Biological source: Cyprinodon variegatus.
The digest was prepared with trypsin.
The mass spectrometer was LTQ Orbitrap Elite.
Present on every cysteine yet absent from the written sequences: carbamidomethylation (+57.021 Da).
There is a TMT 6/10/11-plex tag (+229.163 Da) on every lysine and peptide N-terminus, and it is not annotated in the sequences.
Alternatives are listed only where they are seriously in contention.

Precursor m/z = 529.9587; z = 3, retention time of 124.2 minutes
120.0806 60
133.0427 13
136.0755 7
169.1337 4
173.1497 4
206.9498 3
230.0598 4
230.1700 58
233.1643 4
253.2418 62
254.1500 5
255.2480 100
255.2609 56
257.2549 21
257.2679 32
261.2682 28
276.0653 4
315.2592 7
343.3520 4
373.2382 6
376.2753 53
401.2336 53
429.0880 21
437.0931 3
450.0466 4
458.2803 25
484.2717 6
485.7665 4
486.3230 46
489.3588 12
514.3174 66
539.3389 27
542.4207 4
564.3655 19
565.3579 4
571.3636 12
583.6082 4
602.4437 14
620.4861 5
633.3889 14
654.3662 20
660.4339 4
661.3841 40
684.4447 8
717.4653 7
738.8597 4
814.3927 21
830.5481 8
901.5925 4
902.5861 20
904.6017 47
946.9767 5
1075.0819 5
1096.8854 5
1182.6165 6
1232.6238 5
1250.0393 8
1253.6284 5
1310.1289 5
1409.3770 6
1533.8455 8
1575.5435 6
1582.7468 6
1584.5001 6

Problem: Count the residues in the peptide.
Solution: It has 9 residues.

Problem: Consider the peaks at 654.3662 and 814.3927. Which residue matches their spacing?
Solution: A gap of 160.0265 fits cysteine (C) with carbamidomethylation, residue mass 160.0306.

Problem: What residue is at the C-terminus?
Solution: Lysine, K.

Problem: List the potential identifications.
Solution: GNIFLCDYK
Confidence: high, 99%

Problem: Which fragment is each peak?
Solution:
mz,ion
376.28,y1
539.34,y2
654.37,y3
814.39,y4
401.23,b2
514.32,b3
661.38,b4
373.24,a2
486.32,a3
633.39,a4
120.08,F immonium
133.04,C(cam) immonium
136.08,Y immonium
230.17,cleaved tag

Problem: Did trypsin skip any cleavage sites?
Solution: No missed sites.

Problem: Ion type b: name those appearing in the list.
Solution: b2, b3 and b4.

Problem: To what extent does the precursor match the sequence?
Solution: Using the theoretical m/z of 529.9584, one obtains an error of +0.6 ppm.

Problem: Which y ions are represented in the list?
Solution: y1, y2, y3 and y4.